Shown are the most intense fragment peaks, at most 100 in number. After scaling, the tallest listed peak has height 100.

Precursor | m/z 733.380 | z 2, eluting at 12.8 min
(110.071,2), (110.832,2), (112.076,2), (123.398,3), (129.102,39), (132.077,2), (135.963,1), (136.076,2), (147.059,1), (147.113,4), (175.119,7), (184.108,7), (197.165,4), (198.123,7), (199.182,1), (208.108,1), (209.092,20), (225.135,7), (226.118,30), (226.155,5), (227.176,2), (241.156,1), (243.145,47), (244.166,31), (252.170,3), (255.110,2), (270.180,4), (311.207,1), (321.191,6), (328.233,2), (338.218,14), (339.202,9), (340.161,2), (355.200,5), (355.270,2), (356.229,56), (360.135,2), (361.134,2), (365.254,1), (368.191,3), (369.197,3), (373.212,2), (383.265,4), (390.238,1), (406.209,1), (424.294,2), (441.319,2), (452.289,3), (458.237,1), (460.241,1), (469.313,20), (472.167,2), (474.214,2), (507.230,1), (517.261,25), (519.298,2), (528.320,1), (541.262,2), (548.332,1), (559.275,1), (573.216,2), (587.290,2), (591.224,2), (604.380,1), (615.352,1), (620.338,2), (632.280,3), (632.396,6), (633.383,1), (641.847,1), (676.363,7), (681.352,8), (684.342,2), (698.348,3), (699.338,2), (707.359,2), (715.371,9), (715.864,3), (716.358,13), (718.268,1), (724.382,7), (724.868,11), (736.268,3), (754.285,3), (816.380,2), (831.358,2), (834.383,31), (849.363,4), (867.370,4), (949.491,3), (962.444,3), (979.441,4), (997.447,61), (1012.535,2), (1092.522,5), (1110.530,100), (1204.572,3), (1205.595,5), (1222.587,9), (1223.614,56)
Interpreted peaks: 147.113 is y1, 244.166 is y2, 373.212 is y3, 460.241 is y4, 517.261 is y5, 834.383 is y8, 997.447 is y9, 1110.530 is y10, 1223.614 is y11, 676.363 is y12++, 243.145 is b2, 356.229 is b3, 469.313 is b4, 949.491 is b8, 1222.587 is b11, 129.102 is y1-H2O, 226.155 is y2-H2O, 355.200 is y3-H2O, 816.380 is y8-H2O, 979.441 is y9-H2O, 1092.522 is y10-H2O, 1205.595 is y11-H2O, 225.135 is b2-H2O, 226.118 is b2-NH3, 338.218 is b3-H2O, 339.202 is b3-NH3, 452.289 is b4-NH3, 615.352 is b5-NH3, 328.233 is a3, 441.319 is a4, 724.868 is prec-NH3++, 199.182 is IL-CO internal, 227.176 is IL internal, 355.270 is KIL internal, 361.134 is TDGS internal, 390.238 is ILY internal, 136.076 is immonium Y
Peptide: NKILYTTDGSEPK
Reliability: very strong, 99%
Mods: none
Theoretical neutral mass: 1464.7460 Da
Matched intensity: 75%
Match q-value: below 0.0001
Protein's organism: Akkermansia muciniphila

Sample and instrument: Species of origin: Akkermansia muciniphila ATCC BAA-835. Recorded for this sample: strain: MucT (ATCC BAA-835); material: cells; medium: basal medium; treatment: vehicle control; time: 21 h. The sample was digested using trypsin. Which instrument and fragmentation? Orbitrap Exploris 480 and HCD.